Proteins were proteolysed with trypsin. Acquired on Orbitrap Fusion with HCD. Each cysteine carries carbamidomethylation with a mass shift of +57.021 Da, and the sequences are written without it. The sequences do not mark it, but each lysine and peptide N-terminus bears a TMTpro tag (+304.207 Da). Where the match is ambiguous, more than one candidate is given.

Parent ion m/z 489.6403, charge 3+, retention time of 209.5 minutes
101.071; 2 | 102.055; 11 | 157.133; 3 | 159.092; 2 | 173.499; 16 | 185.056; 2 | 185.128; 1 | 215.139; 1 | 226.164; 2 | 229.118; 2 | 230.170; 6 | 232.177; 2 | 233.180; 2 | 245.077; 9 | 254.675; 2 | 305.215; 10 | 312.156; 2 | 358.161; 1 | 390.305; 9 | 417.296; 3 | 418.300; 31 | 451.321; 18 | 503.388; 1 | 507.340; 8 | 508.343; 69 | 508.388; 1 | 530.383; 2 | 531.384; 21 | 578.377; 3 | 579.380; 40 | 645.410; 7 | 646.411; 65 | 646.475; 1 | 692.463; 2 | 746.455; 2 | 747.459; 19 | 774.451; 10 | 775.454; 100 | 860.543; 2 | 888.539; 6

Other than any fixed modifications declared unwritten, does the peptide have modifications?
Negative.

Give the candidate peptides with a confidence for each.
LLDELAGK
Estimated probability: 0.99

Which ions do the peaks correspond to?
y1 at 451.321, y1 2+ at 226.164, y2 at 508.343, y2 2+ at 254.675, y3 at 579.380, y4 at 692.463, b1 at 418.300, b2 at 531.384, b3 at 646.411, b4 at 775.454, b5 at 888.539, a1 at 390.305, a2 at 503.388, a4 at 747.459, a5 at 860.543, internal LA-CO at 157.133, internal LA at 185.128, internal LD at 229.118, internal DE at 245.077, internal LDE at 358.161, immonium E at 102.055, tag ion at 305.215

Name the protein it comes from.
Laminin subunit beta-1 (Lamb1, P02469), residues 1377 to 1384.

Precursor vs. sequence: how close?
By calculation the m/z is 489.6407, which means an error of -0.7 ppm.